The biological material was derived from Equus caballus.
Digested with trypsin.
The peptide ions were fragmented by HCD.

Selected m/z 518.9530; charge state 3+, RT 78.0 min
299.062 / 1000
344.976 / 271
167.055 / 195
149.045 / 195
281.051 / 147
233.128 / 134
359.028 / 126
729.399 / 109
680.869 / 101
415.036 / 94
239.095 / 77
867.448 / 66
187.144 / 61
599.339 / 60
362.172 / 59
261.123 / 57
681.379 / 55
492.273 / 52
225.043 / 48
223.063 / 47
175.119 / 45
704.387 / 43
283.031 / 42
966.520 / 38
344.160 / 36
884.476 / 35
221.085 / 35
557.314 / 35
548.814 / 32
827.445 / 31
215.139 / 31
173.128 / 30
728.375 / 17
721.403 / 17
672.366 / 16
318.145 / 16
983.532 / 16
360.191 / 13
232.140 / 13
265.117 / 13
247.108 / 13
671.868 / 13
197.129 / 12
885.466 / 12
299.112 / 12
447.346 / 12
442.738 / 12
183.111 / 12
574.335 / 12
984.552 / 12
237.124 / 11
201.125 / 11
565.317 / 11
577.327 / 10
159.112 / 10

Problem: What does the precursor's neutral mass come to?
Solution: Taking the proton mass 1.00728 off the m/z and then multiplying by 3 gives 1553.837 Da.

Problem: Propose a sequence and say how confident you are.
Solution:
* PPYTIVYFSVRGR (confident)

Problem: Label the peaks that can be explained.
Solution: 175.119 [y(1)], 232.140 [y(2)], 442.738 [y(7)^2], 492.273 [y(8)^2], 548.814 [y(9)^2], 557.314 [y(5)-NH3], 574.335 [y(5)], 599.339 [y(10)^2], 671.868 [y(11)-H2O^2], 672.366 [y(11)-NH3^2], 680.869 [y(11)^2], 704.387 [y(6)-NH3], 721.403 [y(6)], 729.399 [y(12)^2], 867.448 [y(7)-NH3], 884.476 [y(7)], 966.520 [y(8)-NH3], 983.532 [y(8)]

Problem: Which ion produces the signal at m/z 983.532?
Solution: The annotation at m/z 983.532 is y(8), which stands for the last 8 residues (VYFSVRGR), charge 1+.

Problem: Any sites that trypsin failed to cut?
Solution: 1: after R11.